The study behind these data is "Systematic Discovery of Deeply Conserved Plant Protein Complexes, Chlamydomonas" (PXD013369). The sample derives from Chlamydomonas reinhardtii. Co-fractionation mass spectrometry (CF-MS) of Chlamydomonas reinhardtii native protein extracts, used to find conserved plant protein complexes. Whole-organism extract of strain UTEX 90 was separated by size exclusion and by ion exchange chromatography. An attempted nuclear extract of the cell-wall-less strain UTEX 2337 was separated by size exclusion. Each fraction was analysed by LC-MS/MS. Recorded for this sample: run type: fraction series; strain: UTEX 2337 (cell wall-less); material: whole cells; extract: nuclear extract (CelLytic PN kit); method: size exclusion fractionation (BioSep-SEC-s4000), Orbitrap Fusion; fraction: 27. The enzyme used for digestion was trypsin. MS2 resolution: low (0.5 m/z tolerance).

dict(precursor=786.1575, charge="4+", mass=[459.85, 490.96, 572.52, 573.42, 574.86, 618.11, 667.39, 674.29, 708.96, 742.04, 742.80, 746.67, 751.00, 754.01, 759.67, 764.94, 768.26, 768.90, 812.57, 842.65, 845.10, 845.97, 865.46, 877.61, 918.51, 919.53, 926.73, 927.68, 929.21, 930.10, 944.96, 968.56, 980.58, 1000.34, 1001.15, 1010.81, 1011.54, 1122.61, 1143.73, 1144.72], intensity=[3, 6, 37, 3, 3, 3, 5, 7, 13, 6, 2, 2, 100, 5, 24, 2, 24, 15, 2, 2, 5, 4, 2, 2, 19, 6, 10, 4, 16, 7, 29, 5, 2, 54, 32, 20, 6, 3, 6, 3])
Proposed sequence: AAPAPAKEEEKPAPAPAKEDPKPAEAAASSSK
Est. probability: 90%
Alternative assignments: none
Calculated mass: 3140.5990 Da
Bond coverage: 7 of 31
Protein match: Uncharacterized protein (CHLRE_11g478800v5, A0A2K3D8I4)
Position in protein: 587-618
Precursor neutral mass: 3140.601 Da
Order not fixed by the main ion series: A1-A4, P5-E9, E10-K11, P12-A13, P14-A15, P16-D20, P21-K22, P23-K32
Explained peaks: 459.85 y10(2+), 572.52 y12(2+), 842.65 y17(2+), 865.46 b9, 918.51 y10, 919.53 y10 isotope, 926.73 y19(2+), 944.96 y28(3+), 1000.34 b20(2+), 1010.81 y21(2+), 1122.61 b11, 1143.73 y12, 1144.72 y12 isotope